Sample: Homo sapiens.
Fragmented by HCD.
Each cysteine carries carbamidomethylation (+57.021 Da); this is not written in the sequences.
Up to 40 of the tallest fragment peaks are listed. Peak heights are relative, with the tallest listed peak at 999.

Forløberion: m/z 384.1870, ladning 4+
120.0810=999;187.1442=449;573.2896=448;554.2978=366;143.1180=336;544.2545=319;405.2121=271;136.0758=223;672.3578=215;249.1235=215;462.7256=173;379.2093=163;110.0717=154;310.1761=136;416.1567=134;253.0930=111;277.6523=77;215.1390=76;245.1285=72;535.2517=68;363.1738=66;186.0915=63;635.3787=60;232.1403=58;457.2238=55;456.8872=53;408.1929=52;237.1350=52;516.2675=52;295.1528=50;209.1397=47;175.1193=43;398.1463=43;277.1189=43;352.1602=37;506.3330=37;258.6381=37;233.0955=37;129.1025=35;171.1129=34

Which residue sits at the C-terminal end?
R, arginine.

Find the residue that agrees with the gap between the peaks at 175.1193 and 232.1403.
The match is glycine (G): gap 57.0210, residue mass 57.0215.

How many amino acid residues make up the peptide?
13 residues in total.

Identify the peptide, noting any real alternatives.
FEGIYDHVGHFGR (prob. 99%)

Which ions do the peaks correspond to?
F immonium = 120.0810 | y(5) = 573.2896 | int GI-28 = 143.1180 | y(9)^2+ = 544.2545 | y(7)^2+ = 405.2121 | Y immonium = 136.0758 | y(6) = 672.3578 | a(2) = 249.1235 | y(8)^2+ = 462.7256 | y(3) = 379.2093 | H immonium = 110.0717 | int YDH = 416.1567 | int DH = 253.0930 | y(9)-18^2+ = 535.2517 | y(9)^3+ = 363.1738 | y(2) = 232.1403 | int HV = 237.1350 | y(4) = 516.2675 | int HV-28 = 209.1397 | y(1) = 175.1193 | b(2) = 277.1189 | int DHV = 352.1602 | y(4)^2+ = 258.6381 | int GI = 171.1129